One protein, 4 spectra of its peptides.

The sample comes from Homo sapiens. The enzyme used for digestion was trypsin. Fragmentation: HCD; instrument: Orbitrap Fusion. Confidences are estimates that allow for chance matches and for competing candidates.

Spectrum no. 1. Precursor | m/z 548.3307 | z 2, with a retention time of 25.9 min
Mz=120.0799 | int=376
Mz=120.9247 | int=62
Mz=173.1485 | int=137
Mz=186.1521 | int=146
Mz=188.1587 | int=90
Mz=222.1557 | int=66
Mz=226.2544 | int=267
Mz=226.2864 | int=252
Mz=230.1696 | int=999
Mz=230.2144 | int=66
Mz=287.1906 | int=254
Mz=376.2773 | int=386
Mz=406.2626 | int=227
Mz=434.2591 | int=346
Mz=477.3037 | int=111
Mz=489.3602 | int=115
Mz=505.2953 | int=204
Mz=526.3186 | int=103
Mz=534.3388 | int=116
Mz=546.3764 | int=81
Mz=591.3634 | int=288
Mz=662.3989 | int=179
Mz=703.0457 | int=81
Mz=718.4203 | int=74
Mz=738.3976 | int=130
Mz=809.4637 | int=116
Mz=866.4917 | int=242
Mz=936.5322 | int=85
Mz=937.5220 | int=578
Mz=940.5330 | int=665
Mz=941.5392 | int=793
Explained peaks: 376.28 [y(1) +K(+229.16)]; 534.34 [y(3) +GT]; 591.36 [y(4) +G]; 662.40 [y(5) +A]; 809.46 [y(6) +F]; 287.19 [b(1) +(+229.16)-G]; 434.26 [b(2) +F]; 505.30 [b(3) +A]; 406.26 [a(2)]; 477.30 [a(3)]; 120.08 [imm(F)]; 230.17 [cleaved tag]
Sequence: (+229.16)-GFAGGTK(+229.16) (confident, 99%)

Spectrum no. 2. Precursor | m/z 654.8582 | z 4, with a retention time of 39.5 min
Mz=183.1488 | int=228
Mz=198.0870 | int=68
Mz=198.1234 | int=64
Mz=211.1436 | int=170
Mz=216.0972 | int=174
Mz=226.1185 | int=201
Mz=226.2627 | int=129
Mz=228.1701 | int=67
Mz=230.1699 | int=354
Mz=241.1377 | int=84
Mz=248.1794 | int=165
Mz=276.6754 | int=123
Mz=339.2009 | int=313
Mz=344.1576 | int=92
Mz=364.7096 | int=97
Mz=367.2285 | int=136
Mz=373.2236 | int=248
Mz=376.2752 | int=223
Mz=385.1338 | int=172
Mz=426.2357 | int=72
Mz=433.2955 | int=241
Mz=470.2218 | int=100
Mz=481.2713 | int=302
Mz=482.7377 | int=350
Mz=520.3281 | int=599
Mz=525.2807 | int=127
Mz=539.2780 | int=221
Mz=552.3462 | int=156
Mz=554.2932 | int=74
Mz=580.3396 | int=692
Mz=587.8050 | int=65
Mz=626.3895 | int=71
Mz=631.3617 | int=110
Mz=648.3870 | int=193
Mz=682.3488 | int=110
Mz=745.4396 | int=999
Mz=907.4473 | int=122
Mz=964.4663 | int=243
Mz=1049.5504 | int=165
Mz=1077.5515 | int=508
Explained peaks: 376.28 [y(1) +K(+229.16)]; 433.30 [y(2) +G]; 520.33 [y(3) +S]; 648.39 [y(4) +Q]; 745.44 [y(5) +P]; 373.22 [y(5)++]; 367.23 [b(1) +(+229.16)-H]; 481.27 [b(2) +N]; 241.14 [b(2)++]; 580.34 [b(3) +V]; 339.20 [b(4)++ +P]; 907.45 [b(6) +DD]; 964.47 [b(7) +G]; 482.74 [b(7)++]; 1077.55 [b(8) +L]; 539.28 [b(8)++]; 587.81 [b(9)++ +P]; 631.36 [y(4)-NH3]; 364.71 [y(5)-NH3++]; 552.35 [a(3)]; 1049.55 [a(8)]; 183.15 [int(LP-CO)]; 198.09 [int(QS-H2O)]; 198.12 [int(PQ-CO)]; 211.14 [int(LP)]; 216.10 [int(QS)]; 226.12 [int(PQ)]; 344.16 [int(QSQ)]; 385.13 [int(PDDG)]; 426.24 [int(PLQS)]; 554.29 [int(PLQSQ)]; 682.35 [int(PLQSQQ)]; 230.17 [cleaved tag]
Sequence: (+229.16)-HNVPDDGLPLQSQQLPQSGK(+229.16) (confident, 99%)

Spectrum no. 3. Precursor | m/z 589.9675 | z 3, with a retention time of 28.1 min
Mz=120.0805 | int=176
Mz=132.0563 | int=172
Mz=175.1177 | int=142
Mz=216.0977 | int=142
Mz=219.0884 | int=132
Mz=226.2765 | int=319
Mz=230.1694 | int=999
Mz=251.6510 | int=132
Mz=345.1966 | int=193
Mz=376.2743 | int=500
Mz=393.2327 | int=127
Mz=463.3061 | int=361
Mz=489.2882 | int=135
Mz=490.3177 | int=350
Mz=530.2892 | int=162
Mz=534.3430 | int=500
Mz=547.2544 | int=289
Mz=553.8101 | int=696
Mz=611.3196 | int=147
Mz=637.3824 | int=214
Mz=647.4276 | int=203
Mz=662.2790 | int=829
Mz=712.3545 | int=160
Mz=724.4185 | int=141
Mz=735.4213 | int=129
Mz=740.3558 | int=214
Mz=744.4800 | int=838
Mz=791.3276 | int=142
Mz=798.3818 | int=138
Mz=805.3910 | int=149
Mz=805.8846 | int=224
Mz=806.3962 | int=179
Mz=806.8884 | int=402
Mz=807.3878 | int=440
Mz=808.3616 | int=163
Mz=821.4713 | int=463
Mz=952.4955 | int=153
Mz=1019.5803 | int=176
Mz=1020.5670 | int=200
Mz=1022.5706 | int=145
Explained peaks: 376.27 [y(1) +K(+229.16)]; 490.32 [y(3) +GG]; 637.38 [y(4) +F]; 724.42 [y(5) +S]; 821.47 [y(6) +P]; 489.29 [y(7)++ +R]; 553.81 [y(8)++ +E]; 611.32 [y(9)++ +D]; 712.35 [y(11)++ +SD]; 345.20 [b(1) +(+229.16)-D]; 547.25 [b(3) +SD]; 662.28 [b(4) +D]; 791.33 [b(5) +E]; 120.08 [imm(F)]; 230.17 [cleaved tag]
Sequence: (+229.16)-DSDDERPSFGGK(+229.16) (confident, 99%)

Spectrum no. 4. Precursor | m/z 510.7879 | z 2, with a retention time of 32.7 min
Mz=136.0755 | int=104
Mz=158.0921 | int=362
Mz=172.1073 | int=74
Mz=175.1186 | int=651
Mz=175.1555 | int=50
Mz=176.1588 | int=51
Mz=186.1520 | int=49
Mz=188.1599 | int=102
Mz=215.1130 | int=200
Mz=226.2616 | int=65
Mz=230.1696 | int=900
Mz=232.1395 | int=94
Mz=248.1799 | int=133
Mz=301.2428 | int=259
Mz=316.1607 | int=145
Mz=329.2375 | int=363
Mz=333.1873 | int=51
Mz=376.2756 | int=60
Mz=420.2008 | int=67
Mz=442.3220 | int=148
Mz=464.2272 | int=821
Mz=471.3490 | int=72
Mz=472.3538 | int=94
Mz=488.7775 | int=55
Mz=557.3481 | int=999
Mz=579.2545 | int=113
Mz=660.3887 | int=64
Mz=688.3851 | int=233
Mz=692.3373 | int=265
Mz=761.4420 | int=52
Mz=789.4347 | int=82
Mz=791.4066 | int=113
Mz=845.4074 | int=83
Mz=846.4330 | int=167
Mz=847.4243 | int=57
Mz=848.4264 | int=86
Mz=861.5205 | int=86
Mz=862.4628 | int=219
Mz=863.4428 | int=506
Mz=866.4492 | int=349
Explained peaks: 175.12 [y(1) +R]; 232.14 [y(2) +G]; 333.19 [y(3) +T]; 464.23 [y(4) +M]; 579.25 [y(5) +D]; 692.34 [y(6) +I]; 329.24 [b(1) +(+229.16)-V]; 442.32 [b(2) +I]; 557.35 [b(3) +D]; 688.39 [b(4) +M]; 789.43 [b(5) +T]; 158.09 [y(1)-NH3]; 215.11 [y(2)-NH3]; 316.16 [y(3)-NH3]; 301.24 [a(1)]; 660.39 [a(4)]; 761.44 [a(5)]; 230.17 [cleaved tag]
Sequence: (+229.16)-VIDMTGR (confident, 99%)

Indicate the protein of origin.
Tuftelin-interacting protein 11 (TFIP11, Q9UBB9).

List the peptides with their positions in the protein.
DSDDERPSFGGK (58-69), GFAGGTK (131-137), VIDMTGR (268-274), HNVPDDGLPLQSQQLPQSGK (289-308).

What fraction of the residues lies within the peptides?
They cover 46 of 837 residues (5%).